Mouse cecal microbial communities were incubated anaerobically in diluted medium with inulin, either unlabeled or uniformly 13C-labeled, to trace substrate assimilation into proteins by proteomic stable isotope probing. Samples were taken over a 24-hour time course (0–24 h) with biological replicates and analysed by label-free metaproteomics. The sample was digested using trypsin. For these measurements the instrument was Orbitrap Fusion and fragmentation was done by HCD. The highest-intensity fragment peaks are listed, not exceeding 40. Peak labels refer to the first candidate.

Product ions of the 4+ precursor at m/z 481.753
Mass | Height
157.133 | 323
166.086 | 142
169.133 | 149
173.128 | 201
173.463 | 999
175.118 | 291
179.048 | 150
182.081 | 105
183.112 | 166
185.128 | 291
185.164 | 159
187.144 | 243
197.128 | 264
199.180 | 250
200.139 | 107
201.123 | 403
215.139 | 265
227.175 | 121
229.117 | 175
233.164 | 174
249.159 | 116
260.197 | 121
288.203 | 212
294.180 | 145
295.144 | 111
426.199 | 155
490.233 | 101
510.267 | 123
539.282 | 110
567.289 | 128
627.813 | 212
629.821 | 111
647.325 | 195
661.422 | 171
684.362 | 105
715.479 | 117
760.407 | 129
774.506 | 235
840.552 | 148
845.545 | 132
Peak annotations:
  175.118 y1
  510.267 y4
  647.325 y5
  760.407 y6
  627.813 y10^2
  684.362 y11^2
  426.199 b4-18
  539.282 b5-18
Leading candidate: QSDLLLDIEHLHTAYR
Match confidence: 90%
Monoisotopic mass: 1922.9850 Da; Backbone bonds with an ion: 6 of 15; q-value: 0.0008; Neutral mass: 1922.983 Da